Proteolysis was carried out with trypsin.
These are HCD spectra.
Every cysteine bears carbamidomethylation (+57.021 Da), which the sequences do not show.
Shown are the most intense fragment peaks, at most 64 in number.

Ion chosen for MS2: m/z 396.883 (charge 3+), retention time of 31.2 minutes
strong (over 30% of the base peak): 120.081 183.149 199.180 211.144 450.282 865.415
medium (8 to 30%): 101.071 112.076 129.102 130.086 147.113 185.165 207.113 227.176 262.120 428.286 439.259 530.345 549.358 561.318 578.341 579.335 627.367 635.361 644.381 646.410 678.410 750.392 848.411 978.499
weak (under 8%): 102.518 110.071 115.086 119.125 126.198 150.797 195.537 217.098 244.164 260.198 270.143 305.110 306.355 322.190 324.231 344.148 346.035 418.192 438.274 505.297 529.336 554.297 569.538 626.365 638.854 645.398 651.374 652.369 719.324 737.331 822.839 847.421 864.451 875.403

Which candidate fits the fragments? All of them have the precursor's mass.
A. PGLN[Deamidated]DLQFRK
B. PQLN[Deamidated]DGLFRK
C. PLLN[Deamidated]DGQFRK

Option C. Ion types: b and y; matched: 3 for A, 2 for B and 10 for C.

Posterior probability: 99%
Peak annotations:
immonium Q	101.071
immonium F	120.081
y_1-H2O+	129.102
y_1-NH3+	130.086
y_1+	147.113
a_2+	183.149
int LL-CO	199.180
b_2+	211.144
int LL	227.176
b_3+	324.231
int LN[Deamidated]D	344.148
b_4+	439.259
y_3+	450.282
y_4-NH3+	561.318
y_4+	578.341
y_5+	635.361
y_6+	750.392
y_7+	865.415
y_8+	978.499